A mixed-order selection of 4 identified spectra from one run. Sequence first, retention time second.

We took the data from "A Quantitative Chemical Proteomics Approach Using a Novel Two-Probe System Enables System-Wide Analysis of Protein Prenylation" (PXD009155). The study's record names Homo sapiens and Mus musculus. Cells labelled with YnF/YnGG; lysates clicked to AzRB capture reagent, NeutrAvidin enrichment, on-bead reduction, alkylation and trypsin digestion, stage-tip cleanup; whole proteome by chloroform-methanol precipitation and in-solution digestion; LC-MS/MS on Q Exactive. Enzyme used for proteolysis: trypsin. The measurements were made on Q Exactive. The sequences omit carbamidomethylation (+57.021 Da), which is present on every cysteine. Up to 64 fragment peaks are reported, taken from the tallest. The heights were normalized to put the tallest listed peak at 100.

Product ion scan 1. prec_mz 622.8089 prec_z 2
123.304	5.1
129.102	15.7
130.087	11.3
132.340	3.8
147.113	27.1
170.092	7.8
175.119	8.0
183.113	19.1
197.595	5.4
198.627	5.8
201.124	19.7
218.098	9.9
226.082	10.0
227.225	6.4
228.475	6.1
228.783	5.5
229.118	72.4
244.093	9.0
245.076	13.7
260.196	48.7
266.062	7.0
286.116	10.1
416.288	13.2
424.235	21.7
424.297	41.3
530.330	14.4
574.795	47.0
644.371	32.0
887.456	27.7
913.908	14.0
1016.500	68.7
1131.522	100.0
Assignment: IDENENNGVLK
Estimated confidence: 0.99
Marked peaks: y1-H2O at 129.102, y1-NH3 at 130.087, y1 at 147.113, a2 at 201.124, int(EN-H2O) at 226.082, b2 at 229.118, int(EN) at 244.093, int(DE) at 245.076, y2 at 260.196, int(NNG) at 286.116, y4 at 416.288, y5 at 530.330, y6 at 644.371, y8 at 887.456, y9 at 1016.500, y10 at 1131.522
RT: 27.9 min

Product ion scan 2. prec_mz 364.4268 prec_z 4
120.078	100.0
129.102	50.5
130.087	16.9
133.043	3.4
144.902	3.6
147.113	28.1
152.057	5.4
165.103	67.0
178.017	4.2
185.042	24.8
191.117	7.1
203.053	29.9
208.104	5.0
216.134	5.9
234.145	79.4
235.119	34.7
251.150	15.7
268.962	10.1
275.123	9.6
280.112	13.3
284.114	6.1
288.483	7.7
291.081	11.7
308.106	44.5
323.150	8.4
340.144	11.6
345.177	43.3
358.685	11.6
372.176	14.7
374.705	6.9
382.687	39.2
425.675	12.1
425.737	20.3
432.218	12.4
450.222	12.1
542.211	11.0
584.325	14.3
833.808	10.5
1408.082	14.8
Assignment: FCPHHLVNSESK
Estimated confidence: 0.99
Marked peaks: immonium F at 120.078, y1-H2O at 129.102, y1-NH3 at 130.087, immonium C(cam) at 133.043, y1 at 147.113, y2-H2O at 216.134, y2 at 234.145, int(PH) at 235.119, int(HL) at 251.150, int(HH) at 275.123, a2 at 280.112, b2 at 308.106, b5(2+) at 340.144, y3-H2O at 345.177, int(PHH) at 372.176, y4 at 450.222, b4 at 542.211
RT: 17.9 min

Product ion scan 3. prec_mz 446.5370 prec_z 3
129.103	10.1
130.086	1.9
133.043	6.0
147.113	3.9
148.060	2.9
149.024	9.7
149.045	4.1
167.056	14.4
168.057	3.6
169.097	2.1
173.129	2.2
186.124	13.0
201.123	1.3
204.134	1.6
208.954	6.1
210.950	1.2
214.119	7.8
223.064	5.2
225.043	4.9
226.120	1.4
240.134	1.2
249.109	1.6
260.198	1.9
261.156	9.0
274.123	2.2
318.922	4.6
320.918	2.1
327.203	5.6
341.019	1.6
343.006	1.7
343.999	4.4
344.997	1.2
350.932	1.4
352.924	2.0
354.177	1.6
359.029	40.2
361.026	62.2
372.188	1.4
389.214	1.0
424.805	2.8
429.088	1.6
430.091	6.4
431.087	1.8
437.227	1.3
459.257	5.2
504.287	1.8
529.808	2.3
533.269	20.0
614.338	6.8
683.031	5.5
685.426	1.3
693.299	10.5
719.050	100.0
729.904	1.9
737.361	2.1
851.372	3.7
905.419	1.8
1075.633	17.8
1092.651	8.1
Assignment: NVLCSACSGQGGK
Estimated confidence: 0.99
Marked peaks: y1-H2O at 129.103, y1-NH3 at 130.086, immonium C(cam) at 133.043, y1 at 147.113, a2 at 186.124, y2 at 204.134, b2 at 214.119, y3 at 261.156, b3 at 327.203, y4-NH3 at 372.188, y4 at 389.214, y6 at 533.269, y7 at 693.299, y9 at 851.372
RT: 22.7 min

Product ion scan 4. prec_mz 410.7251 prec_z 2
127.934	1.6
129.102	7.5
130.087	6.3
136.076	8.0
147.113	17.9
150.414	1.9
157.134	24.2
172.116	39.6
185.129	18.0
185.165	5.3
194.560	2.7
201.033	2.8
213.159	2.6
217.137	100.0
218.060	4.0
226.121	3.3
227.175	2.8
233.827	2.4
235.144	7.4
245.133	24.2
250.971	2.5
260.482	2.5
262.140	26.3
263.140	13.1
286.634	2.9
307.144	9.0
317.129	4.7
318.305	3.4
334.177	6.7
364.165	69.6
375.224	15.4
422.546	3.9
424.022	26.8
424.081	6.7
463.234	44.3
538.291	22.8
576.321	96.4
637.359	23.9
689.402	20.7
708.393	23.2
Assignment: MLLVGCK
Estimated confidence: 0.99
Marked peaks: y1-H2O at 129.102, y1-NH3 at 130.087, y1 at 147.113, int(LV-CO) at 185.165, int(LV) at 213.159, a2 at 217.137, int(GC) at 218.060, int(LL) at 227.175, b2 at 245.133, y2 at 307.144, int(VGC) at 317.129, y3 at 364.165, y4 at 463.234, y5 at 576.321, y6 at 689.402
RT: 39.3 min